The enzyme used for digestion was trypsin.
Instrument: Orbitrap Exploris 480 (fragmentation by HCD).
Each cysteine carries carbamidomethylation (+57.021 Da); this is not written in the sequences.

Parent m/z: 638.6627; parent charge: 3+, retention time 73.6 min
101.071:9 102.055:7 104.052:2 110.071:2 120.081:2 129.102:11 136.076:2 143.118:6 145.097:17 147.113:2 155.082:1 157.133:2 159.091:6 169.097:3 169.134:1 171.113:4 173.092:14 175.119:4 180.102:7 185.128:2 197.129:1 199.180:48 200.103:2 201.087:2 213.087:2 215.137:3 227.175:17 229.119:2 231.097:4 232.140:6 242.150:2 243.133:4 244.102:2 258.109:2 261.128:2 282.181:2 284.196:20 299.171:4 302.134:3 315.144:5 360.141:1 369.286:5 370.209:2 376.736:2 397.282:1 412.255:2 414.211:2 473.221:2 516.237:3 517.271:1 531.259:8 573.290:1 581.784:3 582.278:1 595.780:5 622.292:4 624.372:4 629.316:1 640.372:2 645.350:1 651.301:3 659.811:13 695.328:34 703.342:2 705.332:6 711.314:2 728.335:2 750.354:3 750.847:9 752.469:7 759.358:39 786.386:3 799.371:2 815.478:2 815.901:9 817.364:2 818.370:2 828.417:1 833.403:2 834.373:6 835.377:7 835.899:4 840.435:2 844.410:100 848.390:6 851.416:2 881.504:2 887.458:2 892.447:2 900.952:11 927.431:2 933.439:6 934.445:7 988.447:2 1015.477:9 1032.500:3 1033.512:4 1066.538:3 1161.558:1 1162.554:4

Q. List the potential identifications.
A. LLGLQAQEGRPEGFGEGR
How sure: 99%
Next best: nothing close

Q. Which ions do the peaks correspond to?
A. y16++ = 844.410 | a2 = 199.180 | y14++ = 759.358 | y13++ = 695.328 | b3 = 284.196 | b2 = 227.175 | y12++ = 659.811 | y17++ = 900.952 | y14-NH3++ = 750.847 | y15++ = 815.901 | imm Q = 101.071 | y10++ = 531.259 | imm E = 102.055 | LG-CO internal = 143.118 | y2 = 232.140 | y8 = 848.390 | y11++ = 595.780 | a4 = 369.286 | y16-NH3++ = 835.899 | LG internal = 171.113 | y6 = 622.292 | y1 = 175.119 | GLQ internal = 299.171 | y14-H2O++ = 750.354 | y12-NH3++ = 651.301 | imm F = 120.081 | LQ internal = 242.150 | LGLQ internal = 412.255 | GLQA internal = 370.209 | QE internal = 258.109 | y17-NH3++ = 892.447 | QA internal = 200.103 | b4 = 397.282

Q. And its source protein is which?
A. Transmembrane protein (RL4411, Q1MAY8, Rhizobium johnstonii), residues 38 to 55; the same sequence is also encoded elsewhere (other genes: 10).

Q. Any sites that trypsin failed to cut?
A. There are none.

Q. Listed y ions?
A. y1, y2, y6, y8, y10, y11, y12, y13, y14, y15, y16 and y17.